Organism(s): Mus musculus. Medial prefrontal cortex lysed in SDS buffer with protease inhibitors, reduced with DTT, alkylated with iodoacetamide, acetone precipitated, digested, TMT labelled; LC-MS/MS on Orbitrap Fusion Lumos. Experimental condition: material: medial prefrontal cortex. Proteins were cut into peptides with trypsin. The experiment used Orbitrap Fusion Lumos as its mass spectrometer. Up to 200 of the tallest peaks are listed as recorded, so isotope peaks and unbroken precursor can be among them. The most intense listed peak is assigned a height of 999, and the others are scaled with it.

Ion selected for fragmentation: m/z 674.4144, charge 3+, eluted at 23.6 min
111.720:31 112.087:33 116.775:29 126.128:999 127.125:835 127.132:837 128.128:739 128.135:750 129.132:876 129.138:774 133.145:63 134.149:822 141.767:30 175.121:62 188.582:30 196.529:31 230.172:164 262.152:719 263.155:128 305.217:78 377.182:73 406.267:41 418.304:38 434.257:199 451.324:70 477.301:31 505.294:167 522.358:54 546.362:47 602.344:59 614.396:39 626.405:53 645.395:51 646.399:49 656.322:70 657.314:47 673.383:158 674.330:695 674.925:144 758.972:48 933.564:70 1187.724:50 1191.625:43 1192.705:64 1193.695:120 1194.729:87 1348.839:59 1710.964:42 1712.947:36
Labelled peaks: 126.128 = reporter, 127.125 = reporter, 127.132 = reporter, 128.128 = reporter, 128.135 = reporter, 129.132 = reporter, 129.138 = reporter, 133.145 = reporter, 134.149 = reporter, 305.217 = cleaved tag, 406.267 = a1, 434.257 = b1, 451.324 = y1, 477.301 = a2, 505.294 = b2, 522.358 = y2, 602.344 = b3, 626.405 = y6 2+, 758.972 = y9 2+, 1348.839 = y7
Top hit: [+304.2071]-EAPAPPK[+304.2071]AEAK[+304.2071]
Estimated probability: 99%
Modified residues: a TMTpro tag on the N-terminus, a TMTpro tag on K7 and a TMTpro tag on K11
Monoisotopic mass: 2020.2139 Da
Matched intensity: 70%
Bonds covered: 7 of 10
Order taken from the database: P6-E9